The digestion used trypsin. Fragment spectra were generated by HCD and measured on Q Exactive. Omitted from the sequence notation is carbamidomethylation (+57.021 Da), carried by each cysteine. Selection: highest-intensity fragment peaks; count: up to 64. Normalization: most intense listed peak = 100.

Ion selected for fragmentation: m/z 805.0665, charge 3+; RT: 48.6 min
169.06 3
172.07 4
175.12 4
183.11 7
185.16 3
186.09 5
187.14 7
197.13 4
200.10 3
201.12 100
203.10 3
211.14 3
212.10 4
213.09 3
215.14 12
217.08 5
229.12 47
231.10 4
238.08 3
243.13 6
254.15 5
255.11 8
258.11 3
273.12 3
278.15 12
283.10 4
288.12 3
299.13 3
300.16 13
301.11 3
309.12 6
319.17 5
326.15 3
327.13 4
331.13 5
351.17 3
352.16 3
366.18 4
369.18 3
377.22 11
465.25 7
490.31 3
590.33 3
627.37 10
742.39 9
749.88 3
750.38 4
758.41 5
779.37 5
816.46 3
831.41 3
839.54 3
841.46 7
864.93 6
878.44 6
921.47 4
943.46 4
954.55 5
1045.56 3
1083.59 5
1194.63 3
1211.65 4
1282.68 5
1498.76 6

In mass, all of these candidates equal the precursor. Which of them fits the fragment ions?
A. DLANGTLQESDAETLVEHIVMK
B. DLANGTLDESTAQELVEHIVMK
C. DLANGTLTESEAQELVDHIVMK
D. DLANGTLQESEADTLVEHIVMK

Choose C, DLANGTLTESEAQELVDHIVMK.

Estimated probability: 90%
Fragment assignments: 278.15 (y(2)), 377.22 (y(3)), 490.31 (y(4)), 627.37 (y(5)), 742.39 (y(6)), 841.46 (y(7)), 954.55 (y(8)), 1083.59 (y(9)), 1211.65 (y(10)), 1282.68 (y(11)), 1498.76 (y(13)), 749.88 (y(13)(2+)), 864.93 (y(15)(2+)), 921.47 (y(16)(2+)), 229.12 (b(2)), 300.16 (b(3)), 1194.63 (y(10)-NH3), 201.12 (a(2)), 172.07 (internal NG), 186.09 (internal AN), 187.14 (internal TL-CO), 197.13 (internal TL-H2O), 200.10 (internal AQ), 203.10 (internal TE-CO), 213.09 (internal TE-H2O), 215.14 (internal TL), 217.08 (internal ES), 231.10 (internal TE), 243.13 (internal EL), 255.11 (internal NGT-H2O), 258.11 (internal QE), 273.12 (internal NGT), 288.12 (internal SEA), 352.16 (internal VDH), 366.18 (internal DHI), 465.25 (internal LVDH), 750.38 (y(13)(2+) 13C)